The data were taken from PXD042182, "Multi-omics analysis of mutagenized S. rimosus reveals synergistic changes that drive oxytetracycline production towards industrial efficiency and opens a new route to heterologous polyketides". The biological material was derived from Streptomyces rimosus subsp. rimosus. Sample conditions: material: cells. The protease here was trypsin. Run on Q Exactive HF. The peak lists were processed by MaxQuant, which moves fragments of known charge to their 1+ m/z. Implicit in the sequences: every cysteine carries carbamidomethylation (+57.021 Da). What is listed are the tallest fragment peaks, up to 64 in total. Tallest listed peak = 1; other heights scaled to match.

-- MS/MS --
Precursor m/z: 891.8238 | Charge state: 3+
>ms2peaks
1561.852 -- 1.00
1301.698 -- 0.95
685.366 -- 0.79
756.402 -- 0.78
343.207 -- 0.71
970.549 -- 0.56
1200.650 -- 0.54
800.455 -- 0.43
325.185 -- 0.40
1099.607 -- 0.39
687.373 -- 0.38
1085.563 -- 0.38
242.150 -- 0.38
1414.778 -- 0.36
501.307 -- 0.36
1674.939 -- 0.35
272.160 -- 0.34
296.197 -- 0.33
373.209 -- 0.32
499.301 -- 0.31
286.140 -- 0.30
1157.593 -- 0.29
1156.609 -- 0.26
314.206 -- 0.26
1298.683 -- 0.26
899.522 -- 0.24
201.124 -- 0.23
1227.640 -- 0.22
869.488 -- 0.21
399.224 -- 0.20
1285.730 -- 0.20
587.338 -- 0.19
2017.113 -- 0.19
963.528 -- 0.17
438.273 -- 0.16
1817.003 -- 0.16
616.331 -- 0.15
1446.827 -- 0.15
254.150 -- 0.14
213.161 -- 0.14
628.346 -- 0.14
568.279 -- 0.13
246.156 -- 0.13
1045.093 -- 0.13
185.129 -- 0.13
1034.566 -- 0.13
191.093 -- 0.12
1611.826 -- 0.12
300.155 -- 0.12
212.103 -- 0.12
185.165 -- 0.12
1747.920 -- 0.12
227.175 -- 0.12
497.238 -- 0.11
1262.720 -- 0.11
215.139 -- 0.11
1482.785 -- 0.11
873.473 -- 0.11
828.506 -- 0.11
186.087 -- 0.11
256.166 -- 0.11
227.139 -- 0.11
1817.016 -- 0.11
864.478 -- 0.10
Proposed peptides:
- VTIVAAGITVHEALAAADTLAGEGVPAR (near certain, 99%)
Elemental formula: C117H197N33O38
Theoretical neutral mass: 2672.4497 Da
Matched intensity: 44%
Bonds covered: 17 of 27
Protein match: Transketolase 2 (tktB, A0ABY3YVY9)
Protein positions: 502-529
Organism: Streptomyces rimosus
Measured neutral mass: 2672.450 Da
Order taken from the database: V1-T2, V4-H11, G24-V25, A27-R28
Peak annotations: 201.124 b2, 242.150 internal-VAA, 246.156 y2, 254.150 internal-GVP, 256.166 internal-ALA, 272.160 internal-GIT, 286.140 internal-EGV, 296.197 b3-H2O, 314.206 b3, 343.207 y3, 499.301 y5, 587.338 b12-H2O(2+), 628.346 y6, 685.366 y7, 756.402 y8, 869.488 y9, 970.549 y10, 1085.563 y11, 1156.609 y12, 1227.640 y13, 1262.720 b13, 1298.683 y14, 1446.827 b15, 1482.785 y16, 1611.826 y17